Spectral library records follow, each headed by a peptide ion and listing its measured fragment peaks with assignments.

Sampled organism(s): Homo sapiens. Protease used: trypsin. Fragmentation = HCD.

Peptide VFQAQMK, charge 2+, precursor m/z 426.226
120.0810 Th, 100.0 "F immonium"; 219.1489 Th, 78.9 "a2"
588.2864 Th, 51.0 "y5-NH3"; 605.3076 Th, 43.4 "y5"
477.2473 Th, 31.1 "y4"; 752.3785 Th, 24.8 "y6"
311.1346 Th, 23.3; 589.2822 Th, 18.4
278.1531 Th, 18.0 "y2"; 284.0083 Th, 17.7
587.3022 Th, 10.3; 247.1455 Th, 8.2 "b2"
129.1022 Th, 7.9 "y1-H2O"; 147.1131 Th, 7.8 "y1"
200.1029 Th, 6.8 "int(QA)"; 130.0866 Th, 6.6 "y1-NH3"
570.2698 Th, 6.0; 328.1611 Th, 5.6 "int(QAQ)"
276.1344 Th, 5.4 "int(FQ)"; 807.5974 Th, 5.4
830.5446 Th, 5.3; 310.1511 Th, 5.2
165.1018 Th, 4.9; 352.8661 Th, 4.7
399.8842 Th, 4.7; 265.9975 Th, 4.5
196.9653 Th, 4.0; 161.9705 Th, 3.6
124.1400 Th, 2.9
Probability correct: 0.99